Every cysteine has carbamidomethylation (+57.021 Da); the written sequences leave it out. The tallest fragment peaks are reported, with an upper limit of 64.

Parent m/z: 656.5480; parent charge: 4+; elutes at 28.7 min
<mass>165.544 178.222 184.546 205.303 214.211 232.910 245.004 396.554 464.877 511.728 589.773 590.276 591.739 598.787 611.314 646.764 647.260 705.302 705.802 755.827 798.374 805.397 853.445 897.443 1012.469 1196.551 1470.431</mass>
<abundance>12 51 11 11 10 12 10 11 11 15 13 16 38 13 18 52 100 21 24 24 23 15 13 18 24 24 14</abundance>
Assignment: TGIHPEYVDTTVQCGCGHSFTTR
Reliability: 90%
Other contenders: none
Mods: only the fixed ones; Molecular formula: C110H167N33O38S2; Theoretical neutral mass: 2622.1591 Da; From protein: Large ribosomal subunit protein bL31 (rpmE, A0R215); Position in protein: 3-25; Organism: Mycolicibacterium smegmatis; Precursor neutral mass: 2622.163 Da; Residues whose order the peaks leave open: T1-Y7, V12-Q13, G15-C16, G17-H18, S19-R23
Peak identities:
647.260: y11-NH3++
646.764: y11-H2O++
591.739: y10++
705.802: y12++ isotope
1012.469: b9
1196.551: b11-H2O
755.827: y13++
798.374: b7
705.302: y12++
897.443: b8
611.314: y5
805.397: y7
511.728: y9++
598.787: b11-H2O++

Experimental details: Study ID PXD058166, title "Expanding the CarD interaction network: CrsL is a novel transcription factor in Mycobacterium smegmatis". The sample originates from Mycolicibacterium smegmatis. Enzymatic digestion was performed using trypsin. For these measurements the instrument was Orbitrap Fusion Lumos and fragmentation was done by HCD.